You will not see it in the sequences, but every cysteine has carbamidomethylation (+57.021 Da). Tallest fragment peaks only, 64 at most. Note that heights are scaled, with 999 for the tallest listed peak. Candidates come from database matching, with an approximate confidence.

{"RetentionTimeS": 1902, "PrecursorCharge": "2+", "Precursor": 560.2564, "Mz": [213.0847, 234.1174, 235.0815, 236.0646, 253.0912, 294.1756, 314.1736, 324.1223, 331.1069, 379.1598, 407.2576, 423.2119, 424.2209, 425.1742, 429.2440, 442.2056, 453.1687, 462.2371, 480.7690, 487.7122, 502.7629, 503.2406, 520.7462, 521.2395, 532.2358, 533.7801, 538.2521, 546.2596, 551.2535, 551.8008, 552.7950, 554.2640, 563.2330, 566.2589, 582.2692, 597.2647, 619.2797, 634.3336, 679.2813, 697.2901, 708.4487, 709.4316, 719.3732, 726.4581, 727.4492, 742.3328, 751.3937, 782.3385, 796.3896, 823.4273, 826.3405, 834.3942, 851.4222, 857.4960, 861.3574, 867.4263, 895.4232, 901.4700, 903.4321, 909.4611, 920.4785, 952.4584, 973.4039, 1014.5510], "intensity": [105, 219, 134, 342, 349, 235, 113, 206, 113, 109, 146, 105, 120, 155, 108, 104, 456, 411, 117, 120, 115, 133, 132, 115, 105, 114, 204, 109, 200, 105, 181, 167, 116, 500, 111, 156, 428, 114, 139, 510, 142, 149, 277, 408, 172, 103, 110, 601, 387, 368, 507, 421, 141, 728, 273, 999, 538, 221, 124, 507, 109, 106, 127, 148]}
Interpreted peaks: [(235.0815, "b2-H2O"), (253.0912, "b2"), (294.1756, "y2"), (425.1742, "a4"), (453.1687, "b4"), (521.2395, "internal LMEF"), (551.2535, "p-H2O^2+"), (554.2640, "y4"), (566.2589, "b5"), (679.2813, "b6-H2O"), (697.2901, "b6"), (796.3896, "y6"), (826.3405, "b7"), (867.4263, "y7"), (973.4039, "b8")]
Peptide matches: {"DHAELMEFK": "99%"}
Theoretical neutral mass: 1118.5066 Da | Precursor mass error: -7.5 ppm | Explained intensity: 33% | Bonds covered: 7 of 8 | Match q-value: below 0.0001 | Source protein: Inositol 1,4,5-triphosphate receptor associated 1 (IRAG1, Q9Y6F6) | Observed mass: 1118.498 Da

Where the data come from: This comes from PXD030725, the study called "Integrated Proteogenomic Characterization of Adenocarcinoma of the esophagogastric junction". Source species: Homo sapiens. Experimental condition: material: esophagogastric junction tissue. Proteolysis was carried out with trypsin. Spectrometer: autoflex.